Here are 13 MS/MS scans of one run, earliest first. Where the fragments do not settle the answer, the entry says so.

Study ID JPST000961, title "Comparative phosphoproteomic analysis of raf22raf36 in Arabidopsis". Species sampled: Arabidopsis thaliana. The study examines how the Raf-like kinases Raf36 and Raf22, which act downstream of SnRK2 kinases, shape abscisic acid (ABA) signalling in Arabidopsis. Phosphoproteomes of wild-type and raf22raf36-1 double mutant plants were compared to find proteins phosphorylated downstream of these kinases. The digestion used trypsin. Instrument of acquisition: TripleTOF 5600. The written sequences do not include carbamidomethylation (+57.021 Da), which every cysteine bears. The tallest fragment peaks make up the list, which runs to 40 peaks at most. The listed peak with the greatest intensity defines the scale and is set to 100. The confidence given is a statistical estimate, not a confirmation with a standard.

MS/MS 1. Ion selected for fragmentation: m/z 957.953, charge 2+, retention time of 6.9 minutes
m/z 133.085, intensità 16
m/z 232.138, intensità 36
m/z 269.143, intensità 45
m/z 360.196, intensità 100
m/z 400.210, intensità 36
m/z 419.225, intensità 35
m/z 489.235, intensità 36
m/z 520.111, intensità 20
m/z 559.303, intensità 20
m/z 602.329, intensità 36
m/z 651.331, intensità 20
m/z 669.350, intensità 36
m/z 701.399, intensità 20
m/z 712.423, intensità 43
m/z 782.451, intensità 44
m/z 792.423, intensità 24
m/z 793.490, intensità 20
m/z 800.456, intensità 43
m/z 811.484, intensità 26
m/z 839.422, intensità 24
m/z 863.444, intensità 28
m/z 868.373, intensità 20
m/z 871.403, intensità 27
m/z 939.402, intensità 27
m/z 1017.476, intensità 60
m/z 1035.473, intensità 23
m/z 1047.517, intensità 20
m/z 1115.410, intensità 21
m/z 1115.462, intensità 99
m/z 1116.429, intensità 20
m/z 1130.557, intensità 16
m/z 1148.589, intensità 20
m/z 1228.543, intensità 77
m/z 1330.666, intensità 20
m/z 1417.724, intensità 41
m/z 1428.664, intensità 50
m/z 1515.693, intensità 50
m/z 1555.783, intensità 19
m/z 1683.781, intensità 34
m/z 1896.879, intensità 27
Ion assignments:
mz,ion
232.138,y2+
360.196,y4+
602.329,y6+
701.399,y7+
782.451,b8-H2O+
800.456,b8+
1017.476,y10-H3PO4+
1047.517,b10+
1115.462,y10+
1130.557,y11-H3PO4+
1228.543,y11+
1417.724,y14-H3PO4+
1428.664,y13+
1515.693,y14+
1683.781,b16+
Hits: {"SLAQSSLLSCS[Phospho]VLEGAGR": "85%", "SLAQSSLLS[Phospho]CSVLEGAGR": "10%"}
Chemical formula: C75H132N23O31PS

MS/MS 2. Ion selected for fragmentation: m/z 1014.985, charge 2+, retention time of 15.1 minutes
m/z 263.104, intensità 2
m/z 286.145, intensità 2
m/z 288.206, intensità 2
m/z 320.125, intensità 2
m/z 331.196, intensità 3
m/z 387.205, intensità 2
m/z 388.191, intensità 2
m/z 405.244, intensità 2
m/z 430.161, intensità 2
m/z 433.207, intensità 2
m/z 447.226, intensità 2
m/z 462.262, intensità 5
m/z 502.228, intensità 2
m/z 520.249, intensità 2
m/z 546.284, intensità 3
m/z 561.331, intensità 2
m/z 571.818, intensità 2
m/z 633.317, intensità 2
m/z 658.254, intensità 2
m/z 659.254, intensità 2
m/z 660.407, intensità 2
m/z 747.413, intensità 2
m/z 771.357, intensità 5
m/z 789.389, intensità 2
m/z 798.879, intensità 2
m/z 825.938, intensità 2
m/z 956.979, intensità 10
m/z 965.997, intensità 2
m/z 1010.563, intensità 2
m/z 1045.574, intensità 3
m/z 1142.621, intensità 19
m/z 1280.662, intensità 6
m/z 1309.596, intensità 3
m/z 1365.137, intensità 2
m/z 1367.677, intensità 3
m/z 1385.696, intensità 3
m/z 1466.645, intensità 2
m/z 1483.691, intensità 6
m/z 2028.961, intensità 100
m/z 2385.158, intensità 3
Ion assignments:
mz,ion
263.104,b2+
288.206,y2+
320.125,b3+
433.207,b4+
462.262,y4+
546.284,b5+
561.331,y5+
571.818,y11++
633.317,b6+
660.407,y6+
789.389,b8-H3PO4+
798.879,y15++
965.997,prec-H3PO4++
1045.574,y10+
1142.621,y11+
1309.596,y12+
1385.696,y14-H3PO4+
1466.645,y14-NH3+
1483.691,y14+
2028.961,prec+
Hits: {"FDGLLSSS[Phospho]PPNSSVVSSLR": "60%", "FDGLLSS[Phospho]SPPNSSVVSSLR": "35%", "FDGLLS[Phospho]SSPPNSSVVSSLR": "5%"}

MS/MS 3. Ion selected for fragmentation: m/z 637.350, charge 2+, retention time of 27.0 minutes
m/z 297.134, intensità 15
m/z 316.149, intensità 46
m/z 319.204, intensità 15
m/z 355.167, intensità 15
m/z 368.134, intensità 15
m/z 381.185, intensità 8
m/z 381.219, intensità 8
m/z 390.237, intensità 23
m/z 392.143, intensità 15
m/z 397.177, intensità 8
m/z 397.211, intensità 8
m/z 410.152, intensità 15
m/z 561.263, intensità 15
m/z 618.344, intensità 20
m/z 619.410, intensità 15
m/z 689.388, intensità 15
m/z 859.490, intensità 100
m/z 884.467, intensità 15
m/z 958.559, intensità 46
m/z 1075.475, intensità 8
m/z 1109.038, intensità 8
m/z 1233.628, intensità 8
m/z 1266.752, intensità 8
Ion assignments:
mz,ion
316.149,b3+
390.237,y4+
397.211,b4-H2O+
618.344,y6+
689.388,y7+
859.490,y9+
884.467,b9+
958.559,y10+
Hits: {"DSLVGLAVEAATK": "90%"}
Chemical formula: C55H96N14O20

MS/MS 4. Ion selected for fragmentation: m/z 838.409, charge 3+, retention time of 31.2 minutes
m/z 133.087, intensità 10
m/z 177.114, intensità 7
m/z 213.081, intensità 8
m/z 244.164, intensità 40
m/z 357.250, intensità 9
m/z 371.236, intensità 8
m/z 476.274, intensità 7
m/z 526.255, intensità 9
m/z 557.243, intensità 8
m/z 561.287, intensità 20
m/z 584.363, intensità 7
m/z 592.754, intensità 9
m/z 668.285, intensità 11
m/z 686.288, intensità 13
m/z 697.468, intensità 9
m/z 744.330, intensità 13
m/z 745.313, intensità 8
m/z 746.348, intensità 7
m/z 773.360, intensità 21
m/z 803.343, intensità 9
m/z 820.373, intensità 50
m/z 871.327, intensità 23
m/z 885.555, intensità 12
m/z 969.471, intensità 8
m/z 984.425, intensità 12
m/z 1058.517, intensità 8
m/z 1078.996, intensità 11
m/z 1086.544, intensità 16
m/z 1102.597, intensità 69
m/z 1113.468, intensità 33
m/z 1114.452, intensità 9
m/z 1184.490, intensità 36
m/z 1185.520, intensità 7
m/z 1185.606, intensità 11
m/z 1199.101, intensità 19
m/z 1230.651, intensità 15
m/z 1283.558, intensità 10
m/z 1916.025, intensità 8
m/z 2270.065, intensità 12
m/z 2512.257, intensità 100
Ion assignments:
mz,ion
244.164,y2+
357.250,y3+
526.255,int PDIEA
557.243,b9++
561.287,b5-H3PO4+
592.754,b10++
697.468,y6+
773.360,b7-H3PO4+
871.327,b7+
885.555,y8+
984.425,b8+
1078.996,b19++
1086.544,b20-H3PO4++
1102.597,y10+
1113.468,b9+
1184.490,b10+
1185.606,b11-H3PO4+
1230.651,y11+
1283.558,b11+
2270.065,b20+
Hits: {"RTSS[Phospho]FPDIEAVQGCSTLNLLPK": "45%", "RTS[Phospho]SFPDIEAVQGCSTLNLLPK": "35%", "RT[Phospho]SSFPDIEAVQGCSTLNLLPK": "15%"}

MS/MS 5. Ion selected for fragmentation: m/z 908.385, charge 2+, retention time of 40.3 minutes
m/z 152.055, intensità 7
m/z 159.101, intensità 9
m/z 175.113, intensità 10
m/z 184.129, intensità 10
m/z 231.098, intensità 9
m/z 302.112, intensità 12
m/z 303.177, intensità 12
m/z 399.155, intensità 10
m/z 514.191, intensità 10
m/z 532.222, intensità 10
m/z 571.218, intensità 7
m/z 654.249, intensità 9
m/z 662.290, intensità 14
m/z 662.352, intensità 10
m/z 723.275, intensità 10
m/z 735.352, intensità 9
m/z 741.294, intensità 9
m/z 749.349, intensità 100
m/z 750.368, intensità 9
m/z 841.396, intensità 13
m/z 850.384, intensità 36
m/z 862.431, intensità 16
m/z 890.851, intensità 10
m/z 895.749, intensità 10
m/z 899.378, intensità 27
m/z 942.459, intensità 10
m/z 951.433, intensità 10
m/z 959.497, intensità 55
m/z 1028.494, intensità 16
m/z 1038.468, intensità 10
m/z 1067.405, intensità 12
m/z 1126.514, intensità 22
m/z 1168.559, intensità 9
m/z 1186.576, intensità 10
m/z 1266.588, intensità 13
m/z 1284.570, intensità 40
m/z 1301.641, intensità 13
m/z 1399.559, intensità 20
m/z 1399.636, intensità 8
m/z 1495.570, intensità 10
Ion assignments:
mz,ion
231.098,b2+
302.112,int WD
303.177,y3+
514.191,b4-H2O+
571.218,b5-H2O+
749.349,y8+
862.431,y9+
899.378,prec-H2O++
942.459,y10-NH3+
959.497,y10+
1028.494,y11-H3PO4+
1067.405,b9+
1186.576,y13-H3PO4+
1284.570,y13+
1399.559,y14+
1495.570,b14-H2O+
Hits: {"ETWDGTS[Phospho]PISSSNAGAR": "98%"}
Chemical formula: C71H111N22O32P

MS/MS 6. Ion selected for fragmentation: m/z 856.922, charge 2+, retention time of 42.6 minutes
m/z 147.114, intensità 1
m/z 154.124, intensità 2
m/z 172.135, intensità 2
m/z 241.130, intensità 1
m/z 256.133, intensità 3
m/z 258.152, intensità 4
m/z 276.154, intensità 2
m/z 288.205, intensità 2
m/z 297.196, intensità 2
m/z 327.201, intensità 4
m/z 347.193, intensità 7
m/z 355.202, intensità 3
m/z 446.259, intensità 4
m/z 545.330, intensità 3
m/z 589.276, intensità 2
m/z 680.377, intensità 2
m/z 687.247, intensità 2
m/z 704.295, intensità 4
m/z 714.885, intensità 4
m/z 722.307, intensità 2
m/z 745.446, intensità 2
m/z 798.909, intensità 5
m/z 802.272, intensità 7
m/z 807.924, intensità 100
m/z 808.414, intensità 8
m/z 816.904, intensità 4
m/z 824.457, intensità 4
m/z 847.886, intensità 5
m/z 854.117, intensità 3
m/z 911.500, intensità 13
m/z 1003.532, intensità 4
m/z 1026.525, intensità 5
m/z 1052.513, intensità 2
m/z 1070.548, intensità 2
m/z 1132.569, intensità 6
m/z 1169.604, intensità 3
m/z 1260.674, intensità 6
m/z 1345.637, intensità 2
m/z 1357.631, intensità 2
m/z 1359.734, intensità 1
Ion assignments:
mz,ion
147.114,y1+
256.133,b3-H3PO4+
276.154,y2+
347.193,y3+
355.202,b4-H3PO4+
446.259,y4+
545.330,y5+
680.377,y12++
714.885,y13-H3PO4++
745.446,y7+
807.924,prec-H3PO4++
1003.532,y9+
1070.548,b10-H3PO4+
1132.569,y10+
1169.604,b11-H3PO4+
1260.674,y11+
1359.734,y12+
Hits: {"SVS[Phospho]VKEEETVVVAEK": "60%", "S[Phospho]VSVKEEETVVVAEK": "35%"}

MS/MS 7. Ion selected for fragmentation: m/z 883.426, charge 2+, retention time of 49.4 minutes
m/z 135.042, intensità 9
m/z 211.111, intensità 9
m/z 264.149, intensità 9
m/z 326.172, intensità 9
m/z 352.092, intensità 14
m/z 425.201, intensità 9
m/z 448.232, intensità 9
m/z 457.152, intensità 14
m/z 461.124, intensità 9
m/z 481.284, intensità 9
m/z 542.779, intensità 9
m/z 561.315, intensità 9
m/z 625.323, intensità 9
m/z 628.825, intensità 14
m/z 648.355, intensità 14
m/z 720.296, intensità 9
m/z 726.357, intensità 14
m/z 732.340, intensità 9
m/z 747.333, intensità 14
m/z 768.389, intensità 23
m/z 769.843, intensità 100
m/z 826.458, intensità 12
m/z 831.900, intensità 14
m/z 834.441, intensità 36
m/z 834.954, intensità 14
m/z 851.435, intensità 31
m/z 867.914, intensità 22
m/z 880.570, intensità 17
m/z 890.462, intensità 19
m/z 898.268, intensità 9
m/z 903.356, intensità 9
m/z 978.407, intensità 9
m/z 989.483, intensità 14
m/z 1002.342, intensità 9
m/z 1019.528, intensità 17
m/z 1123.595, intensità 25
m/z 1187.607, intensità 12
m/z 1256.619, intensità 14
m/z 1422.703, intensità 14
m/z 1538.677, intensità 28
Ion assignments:
mz,ion
352.092,int PSS[Phospho]
481.284,b5-H3PO4+
561.315,y5+
628.825,y12-H3PO4++
747.333,b7+
769.843,y14++
834.441,prec-H3PO4++
890.462,y8+
989.483,b9+
1123.595,y11-CH4SO+
1187.607,y11+
1256.619,y12-H3PO4+
1538.677,y14+
Hits: {"VKPSS[Phospho]PAELESLM[Oxidation]GPK": "80%", "VKPS[Phospho]SPAELESLM[Oxidation]GPK": "10%"}

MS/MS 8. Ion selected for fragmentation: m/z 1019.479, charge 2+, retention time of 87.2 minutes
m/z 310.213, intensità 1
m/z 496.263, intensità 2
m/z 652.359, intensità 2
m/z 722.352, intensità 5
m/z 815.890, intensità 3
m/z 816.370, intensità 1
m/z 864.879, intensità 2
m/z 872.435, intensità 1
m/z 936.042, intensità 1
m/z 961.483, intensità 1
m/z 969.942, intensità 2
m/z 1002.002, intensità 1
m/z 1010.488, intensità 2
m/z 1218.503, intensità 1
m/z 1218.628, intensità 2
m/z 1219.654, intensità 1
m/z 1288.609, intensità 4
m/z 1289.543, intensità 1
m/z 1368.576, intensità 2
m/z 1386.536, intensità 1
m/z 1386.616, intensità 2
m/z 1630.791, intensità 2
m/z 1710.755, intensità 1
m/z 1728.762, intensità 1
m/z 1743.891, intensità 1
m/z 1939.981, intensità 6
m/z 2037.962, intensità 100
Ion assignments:
mz,ion
310.213,b3+
652.359,b7+
722.352,y6+
815.890,y16-H3PO4++
864.879,y16++
872.435,y17-H3PO4++
969.942,y18++
1010.488,prec-H2O++
1218.503,y10+
1218.628,b13-H3PO4+
1288.609,y12-H3PO4+
1289.543,y11+
1368.576,y12-H2O+
1386.616,y12+
1630.791,y16-H3PO4+
1710.755,y16-H2O+
1728.762,y16+
2037.962,prec+
Hits: {"VPLPSSAPASELS[Phospho]PEAYSR": "80%", "VPLPSSAPAS[Phospho]ELSPEAYSR": "10%"}

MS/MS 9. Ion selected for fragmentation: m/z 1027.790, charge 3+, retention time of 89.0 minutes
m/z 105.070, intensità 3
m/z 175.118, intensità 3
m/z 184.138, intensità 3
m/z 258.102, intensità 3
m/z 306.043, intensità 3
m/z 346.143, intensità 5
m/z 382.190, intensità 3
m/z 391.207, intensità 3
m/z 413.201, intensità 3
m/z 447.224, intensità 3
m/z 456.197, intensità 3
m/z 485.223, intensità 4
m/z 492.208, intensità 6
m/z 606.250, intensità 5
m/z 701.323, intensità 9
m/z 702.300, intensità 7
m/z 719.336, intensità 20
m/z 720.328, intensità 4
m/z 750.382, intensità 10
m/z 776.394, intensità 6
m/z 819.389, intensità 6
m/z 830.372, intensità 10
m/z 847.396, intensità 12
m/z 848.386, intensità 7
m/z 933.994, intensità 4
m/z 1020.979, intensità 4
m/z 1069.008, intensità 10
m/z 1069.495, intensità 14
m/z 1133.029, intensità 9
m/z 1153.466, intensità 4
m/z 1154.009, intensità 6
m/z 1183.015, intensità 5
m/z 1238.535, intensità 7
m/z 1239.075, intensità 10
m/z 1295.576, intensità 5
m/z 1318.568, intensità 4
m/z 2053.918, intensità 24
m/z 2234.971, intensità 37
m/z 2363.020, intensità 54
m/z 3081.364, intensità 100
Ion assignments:
mz,ion
175.118,y1+
346.143,b3-H2O+
447.224,int PVYS
492.208,b4+
606.250,b5+
701.323,b6-H2O+
702.300,b6-NH3+
719.336,b6+
750.382,y6+
819.389,y7-H3PO4+
830.372,b8-NH3+
847.396,b8+
1069.008,y19-H3PO4++
1133.029,y21-H3PO4++
1295.576,y23++
2234.971,y19+
2363.020,y21+
3081.364,prec+
Hits: {"FSEQNIGAPPSYEEAVSDSRS[Phospho]PVYSER": "75%", "FSEQNIGAPPSYEEAVS[Phospho]DSRSPVYSER": "5%"}

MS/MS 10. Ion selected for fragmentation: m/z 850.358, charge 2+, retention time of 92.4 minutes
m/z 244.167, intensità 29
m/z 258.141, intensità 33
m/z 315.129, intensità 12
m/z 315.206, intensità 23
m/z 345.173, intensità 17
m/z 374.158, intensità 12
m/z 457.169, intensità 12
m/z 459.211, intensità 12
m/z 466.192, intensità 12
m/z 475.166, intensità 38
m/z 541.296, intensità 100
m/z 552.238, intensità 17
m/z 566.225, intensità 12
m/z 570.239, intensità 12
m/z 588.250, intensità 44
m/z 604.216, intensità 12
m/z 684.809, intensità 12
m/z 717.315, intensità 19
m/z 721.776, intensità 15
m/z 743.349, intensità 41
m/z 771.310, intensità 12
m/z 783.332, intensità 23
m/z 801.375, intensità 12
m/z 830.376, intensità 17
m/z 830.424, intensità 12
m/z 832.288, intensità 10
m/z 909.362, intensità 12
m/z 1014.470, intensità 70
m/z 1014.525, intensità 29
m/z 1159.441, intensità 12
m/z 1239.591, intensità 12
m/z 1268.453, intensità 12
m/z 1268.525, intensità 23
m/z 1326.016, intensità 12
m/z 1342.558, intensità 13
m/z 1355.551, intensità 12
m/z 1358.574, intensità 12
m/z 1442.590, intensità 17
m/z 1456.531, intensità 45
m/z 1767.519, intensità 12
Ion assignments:
mz,ion
244.167,y2+
258.141,b3+
315.206,y3+
345.173,b4+
459.211,y9++
541.296,y5+
588.250,b7-H3PO4+
721.776,y14++
743.349,y7+
771.310,y15++
801.375,prec-H3PO4++
830.376,y8+
1014.470,y10+
1268.525,y12+
1355.551,y13+
1358.574,b15-H3PO4+
1442.590,y14+
1456.531,b15+
Hits: {"SAVSSS[Phospho]SPSSSDPEAPK": "40%", "SAVSSSS[Phospho]PSSSDPEAPK": "35%", "SAVSS[Phospho]SSPSSSDPEAPK": "25%"}

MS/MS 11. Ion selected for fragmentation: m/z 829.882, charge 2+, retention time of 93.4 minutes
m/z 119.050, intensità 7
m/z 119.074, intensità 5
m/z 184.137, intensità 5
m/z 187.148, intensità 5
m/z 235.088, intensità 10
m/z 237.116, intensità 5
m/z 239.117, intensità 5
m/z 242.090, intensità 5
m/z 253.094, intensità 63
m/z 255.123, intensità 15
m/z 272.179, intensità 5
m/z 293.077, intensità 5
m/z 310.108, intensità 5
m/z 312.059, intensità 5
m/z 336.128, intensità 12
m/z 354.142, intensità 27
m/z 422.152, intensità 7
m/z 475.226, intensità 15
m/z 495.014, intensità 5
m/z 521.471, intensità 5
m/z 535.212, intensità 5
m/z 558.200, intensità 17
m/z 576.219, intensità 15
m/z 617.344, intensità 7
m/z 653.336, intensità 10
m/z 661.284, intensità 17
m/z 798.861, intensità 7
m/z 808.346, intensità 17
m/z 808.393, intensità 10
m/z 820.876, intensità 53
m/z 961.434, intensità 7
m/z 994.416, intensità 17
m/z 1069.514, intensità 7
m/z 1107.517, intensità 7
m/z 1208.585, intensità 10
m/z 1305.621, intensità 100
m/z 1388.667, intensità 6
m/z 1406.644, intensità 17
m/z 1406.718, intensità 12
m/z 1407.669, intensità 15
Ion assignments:
mz,ion
253.094,b2+
336.128,b3-H2O+
354.142,b3+
475.226,y4+
661.284,y6+
808.346,y7+
820.876,prec-H2O++
1069.514,b9+
1107.517,y9+
1208.585,y10+
1305.621,y11+
1388.667,y12-H2O+
1406.644,y12+
Hits: {"DHTPTLWFADNGER": "99%"}
Chemical formula: C73H103N21O24

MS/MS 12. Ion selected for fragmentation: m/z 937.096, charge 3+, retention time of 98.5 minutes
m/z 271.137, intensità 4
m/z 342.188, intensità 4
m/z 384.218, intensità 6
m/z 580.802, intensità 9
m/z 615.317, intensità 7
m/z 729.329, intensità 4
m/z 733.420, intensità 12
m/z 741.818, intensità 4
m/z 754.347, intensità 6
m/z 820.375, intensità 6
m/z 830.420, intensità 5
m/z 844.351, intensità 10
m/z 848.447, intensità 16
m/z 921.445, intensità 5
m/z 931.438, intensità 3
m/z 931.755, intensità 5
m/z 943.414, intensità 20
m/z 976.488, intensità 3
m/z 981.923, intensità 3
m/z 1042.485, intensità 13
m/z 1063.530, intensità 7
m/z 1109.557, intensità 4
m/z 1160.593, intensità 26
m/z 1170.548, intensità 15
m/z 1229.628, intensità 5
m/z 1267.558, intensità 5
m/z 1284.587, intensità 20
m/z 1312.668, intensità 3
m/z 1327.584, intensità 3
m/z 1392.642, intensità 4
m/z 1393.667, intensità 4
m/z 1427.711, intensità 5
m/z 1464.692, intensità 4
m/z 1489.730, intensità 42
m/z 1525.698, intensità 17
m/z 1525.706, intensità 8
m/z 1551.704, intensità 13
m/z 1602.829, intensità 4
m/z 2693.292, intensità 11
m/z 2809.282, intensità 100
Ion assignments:
mz,ion
580.802,y11++
615.317,y12-H3PO4++
729.329,b6+
733.420,y7+
754.347,y14-H2O++
820.375,y15++
844.351,b7+
848.447,y8+
943.414,b8+
976.488,y9+
1042.485,b9+
1063.530,y10+
1160.593,y11+
1170.548,b10+
1229.628,y12-H3PO4+
1267.558,b11-NH3+
1284.587,b11+
1327.584,y12+
1427.711,y14-H3PO4+
1464.692,b13-H2O+
1525.698,y14+
1551.704,b14-H3PO4+
2809.282,prec+
Hits: {"FTDHDLDVVQNPTS[Phospho]PSQDSSSLALR": "98%"}
Chemical formula: C115H182N33O47P

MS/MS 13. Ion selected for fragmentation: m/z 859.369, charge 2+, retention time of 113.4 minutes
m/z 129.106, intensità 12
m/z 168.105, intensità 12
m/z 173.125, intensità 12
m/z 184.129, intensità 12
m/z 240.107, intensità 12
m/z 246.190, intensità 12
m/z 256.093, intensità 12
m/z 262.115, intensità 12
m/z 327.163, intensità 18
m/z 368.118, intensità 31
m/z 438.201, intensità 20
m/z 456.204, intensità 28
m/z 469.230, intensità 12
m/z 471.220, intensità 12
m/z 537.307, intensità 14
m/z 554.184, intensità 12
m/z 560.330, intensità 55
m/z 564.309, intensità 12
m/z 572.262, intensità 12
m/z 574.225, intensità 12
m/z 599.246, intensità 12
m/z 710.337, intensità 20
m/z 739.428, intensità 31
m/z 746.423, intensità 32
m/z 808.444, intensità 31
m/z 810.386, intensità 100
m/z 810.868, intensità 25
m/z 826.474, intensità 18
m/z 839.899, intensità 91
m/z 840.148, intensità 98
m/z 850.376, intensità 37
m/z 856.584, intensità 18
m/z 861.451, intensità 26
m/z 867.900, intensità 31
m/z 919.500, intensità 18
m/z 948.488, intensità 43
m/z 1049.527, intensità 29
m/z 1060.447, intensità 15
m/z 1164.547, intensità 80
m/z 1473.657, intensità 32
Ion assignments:
mz,ion
327.163,b4-H3PO4+
368.118,b3+
456.204,b5-H3PO4+
554.184,b5+
560.330,y5+
710.337,y13-H2O++
746.423,y6+
810.386,prec-H3PO4++
850.376,prec-H2O++
861.451,y7+
948.488,y8+
1049.527,y9+
1164.547,y10+
1473.657,b14-H3PO4+
Hits: {"S[Phospho]ISGEDTSDWSNLVK": "70%", "SIS[Phospho]GEDTSDWSNLVK": "25%"}